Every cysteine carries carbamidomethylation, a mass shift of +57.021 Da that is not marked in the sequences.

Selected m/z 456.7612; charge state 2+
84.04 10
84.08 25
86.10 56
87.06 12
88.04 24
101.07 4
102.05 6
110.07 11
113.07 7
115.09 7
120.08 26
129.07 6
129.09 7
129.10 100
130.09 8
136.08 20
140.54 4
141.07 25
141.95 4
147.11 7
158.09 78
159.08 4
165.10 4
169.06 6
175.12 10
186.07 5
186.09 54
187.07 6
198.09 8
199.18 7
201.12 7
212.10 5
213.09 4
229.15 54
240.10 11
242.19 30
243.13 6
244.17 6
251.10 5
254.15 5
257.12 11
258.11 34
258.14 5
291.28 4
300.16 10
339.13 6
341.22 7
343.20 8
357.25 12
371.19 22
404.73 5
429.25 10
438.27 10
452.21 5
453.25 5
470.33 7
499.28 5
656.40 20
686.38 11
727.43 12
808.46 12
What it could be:
1. NAAGELKPL	very strong
PTMs: none; Chemical formula: C40H69N11O13; Theoretical neutral mass: 911.5076 Da; Precursor error: +0.2 ppm; Intensity explained: 49%; Bonds covered: 5 of 8; From protein: Glutathione peroxidase (TPX1, S8EZ63); Taxon: Toxoplasma gondii; Residues whose order the peaks leave open: N1-A2, G4-E5, P8-L9
Fragment annotation: y2 +PL (229.15), y3 +K (357.25), y4 +L (470.33), y6 +GE (656.40), y7 +A (727.43), b2 +NA (186.09), b3 +A (257.12), b2-NH3 (169.06), b3-NH3 (240.10), a1 (87.06), a2 (158.09), int AGE (258.11), int GEL (300.16), int AGEL (371.19), immonium E-H2O (84.04), immonium K-NH3 (84.08), immonium L/I (86.10), immonium E (102.05)

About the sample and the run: Species: Toxoplasma gondii ME49. The sample: strain: ME49; extract: in-gel tryptic digest. Enzymatic digestion was performed using trypsin. Run on Orbitrap Eclipse.